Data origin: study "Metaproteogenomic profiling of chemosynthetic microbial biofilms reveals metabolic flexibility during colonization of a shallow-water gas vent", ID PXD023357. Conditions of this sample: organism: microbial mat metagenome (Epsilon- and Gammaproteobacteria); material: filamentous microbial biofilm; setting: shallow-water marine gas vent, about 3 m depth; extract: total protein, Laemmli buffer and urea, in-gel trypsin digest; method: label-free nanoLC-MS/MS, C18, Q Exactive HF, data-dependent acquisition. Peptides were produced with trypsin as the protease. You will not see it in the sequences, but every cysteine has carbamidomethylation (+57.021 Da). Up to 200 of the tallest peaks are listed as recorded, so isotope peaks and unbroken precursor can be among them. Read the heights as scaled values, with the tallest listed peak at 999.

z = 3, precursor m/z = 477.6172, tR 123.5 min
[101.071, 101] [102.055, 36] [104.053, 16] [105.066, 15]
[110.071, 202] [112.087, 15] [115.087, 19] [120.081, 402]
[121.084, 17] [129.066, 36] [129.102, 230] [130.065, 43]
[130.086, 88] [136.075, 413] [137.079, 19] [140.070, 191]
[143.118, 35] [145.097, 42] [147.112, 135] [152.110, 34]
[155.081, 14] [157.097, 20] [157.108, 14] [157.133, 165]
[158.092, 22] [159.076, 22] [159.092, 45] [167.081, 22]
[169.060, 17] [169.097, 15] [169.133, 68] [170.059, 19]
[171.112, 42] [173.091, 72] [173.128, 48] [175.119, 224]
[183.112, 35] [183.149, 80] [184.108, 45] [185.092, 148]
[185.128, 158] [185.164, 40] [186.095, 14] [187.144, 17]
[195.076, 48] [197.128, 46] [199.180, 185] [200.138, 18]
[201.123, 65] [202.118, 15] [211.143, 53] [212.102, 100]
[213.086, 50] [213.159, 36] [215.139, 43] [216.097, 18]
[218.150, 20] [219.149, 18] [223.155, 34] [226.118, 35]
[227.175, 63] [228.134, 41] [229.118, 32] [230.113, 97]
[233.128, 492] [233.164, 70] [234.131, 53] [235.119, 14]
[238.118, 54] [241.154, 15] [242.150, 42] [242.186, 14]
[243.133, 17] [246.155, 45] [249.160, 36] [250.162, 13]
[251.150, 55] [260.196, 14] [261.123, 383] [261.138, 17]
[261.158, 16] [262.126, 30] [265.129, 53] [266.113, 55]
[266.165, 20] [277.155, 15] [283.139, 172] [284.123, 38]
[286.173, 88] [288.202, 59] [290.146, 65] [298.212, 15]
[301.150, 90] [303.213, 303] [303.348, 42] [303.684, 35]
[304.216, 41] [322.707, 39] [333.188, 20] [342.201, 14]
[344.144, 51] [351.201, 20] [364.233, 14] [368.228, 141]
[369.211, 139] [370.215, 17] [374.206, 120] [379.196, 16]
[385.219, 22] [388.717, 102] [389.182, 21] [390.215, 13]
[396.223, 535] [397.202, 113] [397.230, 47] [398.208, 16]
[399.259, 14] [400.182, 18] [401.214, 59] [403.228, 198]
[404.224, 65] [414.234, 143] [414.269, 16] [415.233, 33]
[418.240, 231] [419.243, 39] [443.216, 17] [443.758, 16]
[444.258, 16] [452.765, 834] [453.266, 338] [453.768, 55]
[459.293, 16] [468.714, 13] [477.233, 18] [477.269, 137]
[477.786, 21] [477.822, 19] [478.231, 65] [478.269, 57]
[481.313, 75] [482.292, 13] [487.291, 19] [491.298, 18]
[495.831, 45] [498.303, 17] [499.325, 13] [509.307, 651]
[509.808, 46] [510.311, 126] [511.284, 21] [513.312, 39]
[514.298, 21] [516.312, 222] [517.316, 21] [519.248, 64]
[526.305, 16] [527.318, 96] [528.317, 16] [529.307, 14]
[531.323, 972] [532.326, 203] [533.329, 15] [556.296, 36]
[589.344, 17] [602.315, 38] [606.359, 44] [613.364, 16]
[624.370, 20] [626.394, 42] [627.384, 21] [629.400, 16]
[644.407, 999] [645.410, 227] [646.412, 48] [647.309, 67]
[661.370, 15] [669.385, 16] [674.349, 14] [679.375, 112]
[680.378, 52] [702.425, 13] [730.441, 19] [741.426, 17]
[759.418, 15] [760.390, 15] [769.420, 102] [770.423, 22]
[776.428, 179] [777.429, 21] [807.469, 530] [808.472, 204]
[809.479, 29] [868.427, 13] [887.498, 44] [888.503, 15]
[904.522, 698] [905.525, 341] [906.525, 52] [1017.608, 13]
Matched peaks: nothing assigned
Likeliest peptide: no confident match
Precursor neutral mass: 1429.830 Da